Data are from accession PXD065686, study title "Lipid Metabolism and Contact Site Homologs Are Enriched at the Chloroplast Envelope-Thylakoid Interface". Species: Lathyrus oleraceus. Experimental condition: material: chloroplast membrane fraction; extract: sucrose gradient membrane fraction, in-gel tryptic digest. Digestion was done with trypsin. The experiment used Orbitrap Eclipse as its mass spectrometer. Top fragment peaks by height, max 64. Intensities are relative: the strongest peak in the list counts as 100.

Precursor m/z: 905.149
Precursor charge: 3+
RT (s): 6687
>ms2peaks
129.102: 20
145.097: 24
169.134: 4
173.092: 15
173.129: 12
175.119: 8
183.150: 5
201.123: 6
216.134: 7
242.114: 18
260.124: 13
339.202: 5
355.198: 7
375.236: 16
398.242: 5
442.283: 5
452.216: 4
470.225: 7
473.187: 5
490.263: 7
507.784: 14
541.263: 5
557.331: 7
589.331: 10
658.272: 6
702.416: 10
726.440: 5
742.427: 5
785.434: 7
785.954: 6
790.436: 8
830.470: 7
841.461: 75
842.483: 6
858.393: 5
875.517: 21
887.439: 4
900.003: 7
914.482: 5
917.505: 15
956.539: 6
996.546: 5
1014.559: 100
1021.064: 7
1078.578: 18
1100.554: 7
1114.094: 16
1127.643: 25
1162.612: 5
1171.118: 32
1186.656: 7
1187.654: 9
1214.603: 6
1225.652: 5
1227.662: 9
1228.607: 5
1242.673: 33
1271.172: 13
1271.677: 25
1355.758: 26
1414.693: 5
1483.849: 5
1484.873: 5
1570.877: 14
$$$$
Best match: TASLNADELDISKLDLPSQLVDSLR
Certainty: near certain, 99%
Could also be: -
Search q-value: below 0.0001 | Protein's organism: Pisum sativum | Residues whose order the peaks leave open: T1-A2, S23-L24
Fragment matches: y9+ (1014.559) | y11+ (1242.673) | y21++ (1171.118) | y12+ (1355.758) | y10+ (1127.643) | y23++ iso1 (1271.677) | a2+ (145.097) | b3-H2O+ (242.114) | y19++ (1078.578) | y3+ (375.236) | y20++ (1114.094) | y8+ (917.505) | b2+ (173.092) | y9++ (507.784) | y14+ (1570.877) | b3+ (260.124) | y23++ (1271.172) | SL-CO internal (173.129) | y6+ (702.416) | y5+ (589.331) | y22++ (1227.662) | y1+ (175.119) | y18++ (1021.064) | b4-H2O+ (355.198) | b5-NH3+ (470.225) | SK internal (216.134) | y4+ (490.263) | y16++ (900.003) | y7+ (830.470) | SL internal (201.123) | y15++ (842.483) | y17++ (956.539) | y13+ (1483.849) | y13++ (742.427) | DELD internal (473.187) | y9-H2O+ (996.546) | y21-NH3++ (1162.612) | b6-NH3+ (541.263) | y11-NH3+ (1225.652)